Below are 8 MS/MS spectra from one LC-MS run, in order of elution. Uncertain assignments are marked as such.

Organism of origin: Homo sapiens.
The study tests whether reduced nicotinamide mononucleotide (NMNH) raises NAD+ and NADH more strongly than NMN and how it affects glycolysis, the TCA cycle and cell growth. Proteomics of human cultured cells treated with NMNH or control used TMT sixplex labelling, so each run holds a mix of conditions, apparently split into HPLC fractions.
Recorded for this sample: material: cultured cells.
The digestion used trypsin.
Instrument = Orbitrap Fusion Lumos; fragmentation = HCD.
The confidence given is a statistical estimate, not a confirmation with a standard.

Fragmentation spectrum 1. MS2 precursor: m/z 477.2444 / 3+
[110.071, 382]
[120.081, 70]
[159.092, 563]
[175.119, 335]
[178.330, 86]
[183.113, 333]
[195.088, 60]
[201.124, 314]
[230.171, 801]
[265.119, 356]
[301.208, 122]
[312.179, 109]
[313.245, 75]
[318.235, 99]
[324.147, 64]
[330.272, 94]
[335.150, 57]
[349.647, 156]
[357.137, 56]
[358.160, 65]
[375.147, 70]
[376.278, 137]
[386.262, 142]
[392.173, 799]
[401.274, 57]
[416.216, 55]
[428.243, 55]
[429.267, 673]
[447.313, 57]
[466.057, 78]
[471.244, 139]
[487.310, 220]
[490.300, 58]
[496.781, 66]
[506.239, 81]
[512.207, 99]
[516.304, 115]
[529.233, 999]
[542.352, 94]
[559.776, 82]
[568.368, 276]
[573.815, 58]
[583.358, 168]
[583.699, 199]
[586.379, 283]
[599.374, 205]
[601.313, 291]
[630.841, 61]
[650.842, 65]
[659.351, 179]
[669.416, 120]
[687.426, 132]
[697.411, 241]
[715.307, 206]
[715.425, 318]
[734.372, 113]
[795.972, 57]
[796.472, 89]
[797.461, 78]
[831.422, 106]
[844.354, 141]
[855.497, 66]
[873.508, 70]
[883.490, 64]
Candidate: EVK[+229.1629]EWHGC[+57.0215]R, 0.99
Molecular formula: C59[13C]4H97N18[15N]O17S; Monoisotopic mass: 1428.7135 Da; Species: Homo sapiens; Observed mass: 1428.711 Da
Peak annotations: 529.233 is y4, 230.171 is tag ion, 392.173 is y3, 159.092 is Imm-W, 110.071 is Imm-H, 265.119 is y4 2+, 175.119 is y1, 715.425 is b4, 201.124 is a2, 601.313 is y7 2+, 586.379 is b3, 568.368 is b3-H2O, 697.411 is b4-H2O, 487.310 is internal-K[+229.1629]E, 715.307 is y5, 349.647 is y5-NH3 2+, 844.354 is y6, 471.244 is precursor-H2O 3+, 687.426 is a4, 512.207 is y4-NH3, 375.147 is y3-NH3, 358.160 is y5 2+, 650.842 is y8 2+, 883.490 is b5-H2O, 324.147 is internal-WH, 195.088 is internal-HG, 335.150 is y2

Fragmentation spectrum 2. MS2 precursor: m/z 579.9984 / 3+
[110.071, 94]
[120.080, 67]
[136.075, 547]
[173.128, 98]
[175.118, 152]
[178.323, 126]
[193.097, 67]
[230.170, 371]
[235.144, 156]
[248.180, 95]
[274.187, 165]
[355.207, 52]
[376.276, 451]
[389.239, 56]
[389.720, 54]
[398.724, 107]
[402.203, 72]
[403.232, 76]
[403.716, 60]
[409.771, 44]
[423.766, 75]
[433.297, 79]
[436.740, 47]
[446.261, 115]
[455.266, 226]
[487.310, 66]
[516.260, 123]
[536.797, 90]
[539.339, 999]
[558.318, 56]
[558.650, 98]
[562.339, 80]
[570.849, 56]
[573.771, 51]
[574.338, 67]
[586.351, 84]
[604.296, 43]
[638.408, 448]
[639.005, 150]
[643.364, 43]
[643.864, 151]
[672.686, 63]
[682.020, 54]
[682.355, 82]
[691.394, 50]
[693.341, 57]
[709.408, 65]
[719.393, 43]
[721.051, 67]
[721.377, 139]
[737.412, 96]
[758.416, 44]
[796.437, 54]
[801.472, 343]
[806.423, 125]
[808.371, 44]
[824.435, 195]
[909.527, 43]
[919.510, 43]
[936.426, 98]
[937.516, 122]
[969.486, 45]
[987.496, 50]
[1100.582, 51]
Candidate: K[+229.1629]ESYSIYVYK[+229.1629], 0.75; alternatively [+229.1629]-KESYSIYVYK[+229.1629], 0.20
Observed mass: 1736.973 Da
Peak annotations for the first candidate: 539.339 is y2, 136.075 is Imm-Y, 376.276 is y1, 638.408 is y3, 230.170 is tag ion, 801.472 is y4, 824.435 is b5, 806.423 is b5-H2O, 937.516 is b6, 682.355 is y9-NH3 2+, 574.338 is b3, 487.310 is b2, 403.716 is b5-H2O 2+, 796.437 is a5, 1100.582 is b7, 719.393 is b4-H2O, 919.510 is b6-H2O, 909.527 is a6

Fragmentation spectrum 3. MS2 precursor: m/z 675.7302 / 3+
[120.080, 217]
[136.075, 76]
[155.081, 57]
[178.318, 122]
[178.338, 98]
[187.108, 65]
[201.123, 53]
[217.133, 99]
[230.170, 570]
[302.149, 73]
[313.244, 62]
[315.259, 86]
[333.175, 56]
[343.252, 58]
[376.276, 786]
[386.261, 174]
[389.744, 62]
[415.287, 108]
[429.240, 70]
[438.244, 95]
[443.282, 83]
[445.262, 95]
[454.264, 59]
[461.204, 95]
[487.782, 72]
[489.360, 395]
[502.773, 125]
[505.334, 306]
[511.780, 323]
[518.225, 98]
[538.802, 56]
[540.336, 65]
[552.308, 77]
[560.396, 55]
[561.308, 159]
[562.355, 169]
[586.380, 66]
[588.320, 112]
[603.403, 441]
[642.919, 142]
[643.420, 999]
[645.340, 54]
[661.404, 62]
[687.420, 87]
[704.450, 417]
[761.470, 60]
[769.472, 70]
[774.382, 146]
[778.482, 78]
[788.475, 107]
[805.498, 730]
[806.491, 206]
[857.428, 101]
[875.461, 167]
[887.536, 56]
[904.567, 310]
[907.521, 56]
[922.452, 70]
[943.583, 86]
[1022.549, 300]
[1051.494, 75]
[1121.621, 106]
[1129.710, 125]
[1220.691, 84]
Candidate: FK[+229.1629]GPFTDVVTTNLK[+229.1629], 0.99
Molecular formula: C89[13C]8H155N19[15N]2O25; Monoisotopic mass: 2024.1712 Da; Species: Homo sapiens; Observed mass: 2024.169 Da
Peak annotations: 376.276 is y1, 805.498 is y5, 230.170 is tag ion, 603.403 is y3, 704.450 is y4, 489.360 is y2, 511.780 is b7 2+, 904.567 is y6, 505.334 is b2, 1022.549 is b7, 120.080 is Imm-F, 562.355 is b3, 561.308 is b8 2+, 502.773 is b7-H2O 2+, 415.287 is internal-K[+229.1629]G, 1121.621 is b8, 445.262 is b6-H2O 2+, 461.204 is internal-PFTD, 687.420 is y4-NH3, 1220.691 is b9, 552.308 is b8-H2O 2+, 302.149 is internal-GPF, 586.380 is y3-NH3, 454.264 is b6 2+, 155.081 is internal-GP, 907.521 is b6, 887.536 is y6-NH3, 201.123 is internal-VT

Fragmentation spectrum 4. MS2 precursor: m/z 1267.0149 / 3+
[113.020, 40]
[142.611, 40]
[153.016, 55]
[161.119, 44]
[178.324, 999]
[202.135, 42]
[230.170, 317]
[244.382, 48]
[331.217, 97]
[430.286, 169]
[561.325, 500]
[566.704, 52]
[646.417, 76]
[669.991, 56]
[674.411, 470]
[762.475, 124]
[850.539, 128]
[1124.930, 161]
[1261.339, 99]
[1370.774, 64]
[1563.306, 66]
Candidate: [+229.1629]-TVMIPGPQLK[+229.1629]PEEEYEEAQGEAQK[+229.1629]PQLA as its M+1 isotope, 0.60
Observed mass: 3798.023 Da (M+1 peak)
Peak annotations: 561.325 is b3, 674.411 is b4, 230.170 is tag ion, 430.286 is b2, 850.539 is internal-PGPQLK[+229.1629], 762.475 is b10 2+, 331.217 is b1, 646.417 is a4

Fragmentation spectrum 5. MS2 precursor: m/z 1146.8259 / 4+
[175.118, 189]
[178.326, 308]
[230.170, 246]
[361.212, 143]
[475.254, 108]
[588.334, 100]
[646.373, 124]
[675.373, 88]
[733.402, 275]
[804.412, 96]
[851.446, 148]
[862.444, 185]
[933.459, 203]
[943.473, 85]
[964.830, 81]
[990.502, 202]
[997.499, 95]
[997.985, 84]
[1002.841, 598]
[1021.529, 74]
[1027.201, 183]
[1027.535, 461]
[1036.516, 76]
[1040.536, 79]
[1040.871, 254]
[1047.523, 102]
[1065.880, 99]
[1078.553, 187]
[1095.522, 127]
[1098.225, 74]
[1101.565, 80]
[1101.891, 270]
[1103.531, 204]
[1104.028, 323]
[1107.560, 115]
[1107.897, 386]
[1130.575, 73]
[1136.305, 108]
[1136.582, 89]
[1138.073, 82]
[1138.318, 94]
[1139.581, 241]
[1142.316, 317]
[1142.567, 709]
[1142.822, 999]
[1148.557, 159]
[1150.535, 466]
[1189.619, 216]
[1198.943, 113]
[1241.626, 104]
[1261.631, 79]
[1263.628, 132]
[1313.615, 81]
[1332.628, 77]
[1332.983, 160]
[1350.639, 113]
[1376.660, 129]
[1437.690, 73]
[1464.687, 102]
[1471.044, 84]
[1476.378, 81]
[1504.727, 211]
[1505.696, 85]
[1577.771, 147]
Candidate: [+229.1629]-MNLSEEVDLEDYVARPDK[+229.1629]ISGADINSIC[+57.0215]QESGMLAVR as its M+1 isotope, 0.99
Molecular formula: C188[13C]8H322N50[15N]2O67S3; Monoisotopic mass: 4582.2759 Da; Species: Homo sapiens; Observed mass: 4583.274 Da (M+1 peak)
Peak annotations: 1142.822 is precursor-NH3 4+ 2nd isotope, 1142.567 is precursor-NH3 4+ isotope, 1002.841 is b23 3+, 1150.535 is y10, 1027.535 is y26 3+ isotope, 1107.897 is b26 3+ isotope, 1104.028 is b17 2+ isotope, 1142.316 is precursor-NH3 4+, 733.402 is y7, 1040.871 is b24 3+ isotope, 230.170 is tag ion, 1189.619 is y20 2+, 1103.531 is b17 2+, 933.459 is b6, 990.502 is y9, 175.118 is y1, 1078.553 is b25 3+, 862.444 is y8, 1027.201 is y26 3+, 1577.771 is y14, 361.212 is b1, 1263.628 is y11, 646.373 is y6, 1107.560 is b26 3+, 1350.639 is y12, 475.254 is b2, 1464.687 is y13, 588.334 is b3, 804.412 is b5, 997.499 is b15 2+, 675.373 is b4, 1040.536 is b24 3+, 1332.628 is y12-H2O

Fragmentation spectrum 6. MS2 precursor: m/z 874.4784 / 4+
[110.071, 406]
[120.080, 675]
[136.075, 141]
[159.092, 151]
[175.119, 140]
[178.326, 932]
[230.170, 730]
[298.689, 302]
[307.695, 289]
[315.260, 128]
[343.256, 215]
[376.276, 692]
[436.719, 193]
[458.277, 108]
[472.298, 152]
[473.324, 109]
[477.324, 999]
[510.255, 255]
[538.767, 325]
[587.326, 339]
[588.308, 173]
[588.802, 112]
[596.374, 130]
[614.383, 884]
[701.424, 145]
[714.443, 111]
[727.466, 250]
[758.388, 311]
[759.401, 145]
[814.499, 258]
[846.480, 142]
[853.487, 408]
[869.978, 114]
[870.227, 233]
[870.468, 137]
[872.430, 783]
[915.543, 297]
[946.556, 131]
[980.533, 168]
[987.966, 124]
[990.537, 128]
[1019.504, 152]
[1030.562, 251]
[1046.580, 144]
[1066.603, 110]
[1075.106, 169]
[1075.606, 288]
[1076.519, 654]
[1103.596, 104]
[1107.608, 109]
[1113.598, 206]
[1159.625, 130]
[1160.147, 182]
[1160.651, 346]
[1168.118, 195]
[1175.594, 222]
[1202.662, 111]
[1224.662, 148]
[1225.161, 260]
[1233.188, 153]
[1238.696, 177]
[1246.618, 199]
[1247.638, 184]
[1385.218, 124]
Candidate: [+229.1629]-IEDGNNFGVAVQEK[+229.1629]VFELMTSLHTK[+229.1629] as its M+1 isotope, 0.99
Molecular formula: C148[13C]12H256N35[15N]3O46S; Monoisotopic mass: 3492.8895 Da; Species: Homo sapiens; Observed mass: 3493.884 Da (M+1 peak)
Peak annotations: 477.324 is y2, 614.383 is y3, 872.430 is b6, 230.170 is tag ion, 376.276 is y1, 120.080 is Imm-F, 1076.519 is b8, 110.071 is Imm-H, 1160.651 is y16 2+ isotope, 587.326 is b3, 758.388 is b5, 298.689 is y3-H2O 2+, 915.543 is y6, 307.695 is y3 2+, 1075.606 is y14 2+ isotope, 1225.161 is b18 2+ isotope, 814.499 is y5, 727.466 is y4, 870.227 is precursor-NH3 4+ isotope, 1175.594 is b9, 343.256 is b1, 1246.618 is b10, 1168.118 is b17 2+, 1160.147 is y16 2+, 1075.106 is y14 2+, 980.533 is b14 2+, 472.298 is b2, 1019.504 is b7, 1224.662 is b18 2+, 1046.580 is y7, 946.556 is y12 2+, 596.374 is y3-H2O, 315.260 is a1, 869.978 is precursor-NH3 4+, 1066.603 is y14-NH3 2+, 458.277 is y6 2+, 1103.596 is b16 2+

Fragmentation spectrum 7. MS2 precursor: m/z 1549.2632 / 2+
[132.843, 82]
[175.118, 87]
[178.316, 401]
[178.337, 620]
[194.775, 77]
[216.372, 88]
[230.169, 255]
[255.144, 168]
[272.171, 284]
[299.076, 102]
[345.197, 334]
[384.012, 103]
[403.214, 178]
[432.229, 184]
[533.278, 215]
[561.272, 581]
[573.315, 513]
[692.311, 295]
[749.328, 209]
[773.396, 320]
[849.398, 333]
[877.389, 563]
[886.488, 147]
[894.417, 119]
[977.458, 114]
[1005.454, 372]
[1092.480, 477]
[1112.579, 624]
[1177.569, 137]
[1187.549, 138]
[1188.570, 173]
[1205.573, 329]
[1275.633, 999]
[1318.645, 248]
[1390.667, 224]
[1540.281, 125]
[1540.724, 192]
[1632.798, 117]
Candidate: [+229.1629]-DSEMGQQSLLFQIDYPEIAEGIMPR as its M+1 isotope, 0.98
Molecular formula: C133[13C]4H215N32[15N]O44S2; Monoisotopic mass: 3095.5147 Da; Species: Homo sapiens; Observed mass: 3096.512 Da (M+1 peak)
Peak annotations: 1275.633 is y11, 1112.579 is y10, 561.272 is b3, 877.389 is b6, 573.315 is y5, 1092.480 is b8, 1005.454 is b7, 345.197 is b1, 849.398 is a6, 1205.573 is b9, 773.396 is y7, 692.311 is b4, 272.171 is y2, 230.169 is tag ion, 1318.645 is b10, 1390.667 is y12, 533.278 is a3, 749.328 is b5, 432.229 is b2, 403.214 is y3, 255.144 is y2-NH3, 886.488 is y8, 1187.549 is b9-H2O, 1177.569 is a9, 977.458 is a7, 175.118 is y1

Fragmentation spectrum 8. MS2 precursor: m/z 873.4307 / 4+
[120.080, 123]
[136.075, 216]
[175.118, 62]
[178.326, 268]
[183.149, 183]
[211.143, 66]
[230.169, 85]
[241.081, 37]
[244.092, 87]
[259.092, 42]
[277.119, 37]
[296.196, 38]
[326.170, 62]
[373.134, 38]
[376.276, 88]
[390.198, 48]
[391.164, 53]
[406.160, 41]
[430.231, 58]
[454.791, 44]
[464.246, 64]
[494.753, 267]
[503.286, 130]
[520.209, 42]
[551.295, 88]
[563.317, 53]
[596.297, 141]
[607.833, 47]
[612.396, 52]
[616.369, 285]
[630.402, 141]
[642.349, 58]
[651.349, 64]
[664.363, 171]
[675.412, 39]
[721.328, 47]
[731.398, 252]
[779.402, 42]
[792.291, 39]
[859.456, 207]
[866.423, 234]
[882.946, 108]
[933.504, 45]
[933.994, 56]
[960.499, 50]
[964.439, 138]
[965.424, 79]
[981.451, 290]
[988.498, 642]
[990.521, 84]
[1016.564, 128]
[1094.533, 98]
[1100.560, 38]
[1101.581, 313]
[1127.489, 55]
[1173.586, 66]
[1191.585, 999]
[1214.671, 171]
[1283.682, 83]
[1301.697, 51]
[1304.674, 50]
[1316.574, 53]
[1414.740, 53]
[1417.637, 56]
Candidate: [+229.1629]-C[+57.0215]LIDQELLSMANFEEYIPLDSDTVSTTR as its M+1 isotope, 0.99
Molecular formula: C148[13C]4H242N35[15N]O53S2; Monoisotopic mass: 3488.6894 Da; Species: Homo sapiens; Observed mass: 3489.694 Da (M+1 peak)
Peak annotations: 1191.585 is y11, 988.498 is b6, 1101.581 is b7, 981.451 is y9, 616.369 is b3, 731.398 is b4, 866.423 is y8, 136.075 is Imm-Y, 859.456 is b5, 183.149 is internal-IP-CO, 1214.671 is b8, 664.363 is y6, 596.297 is y11 2+, 503.286 is b2, 120.080 is Imm-F, 1094.533 is y10, 244.092 is internal-DQ, 230.169 is tag ion, 1283.682 is b9-H2O, 1173.586 is y11-H2O, 211.143 is internal-IP, 464.246 is y4, 326.170 is internal-PLD, 175.118 is y1, 391.164 is internal-NFE, 1414.740 is b10-H2O, 563.317 is y5, 1301.697 is b9, 1304.674 is y12, 960.499 is a6, 390.198 is b1, 259.092 is internal-EE, 406.160 is internal-FEE, 373.134 is internal-DQE, 241.081 is internal-EE-H2O, 277.119 is internal-FE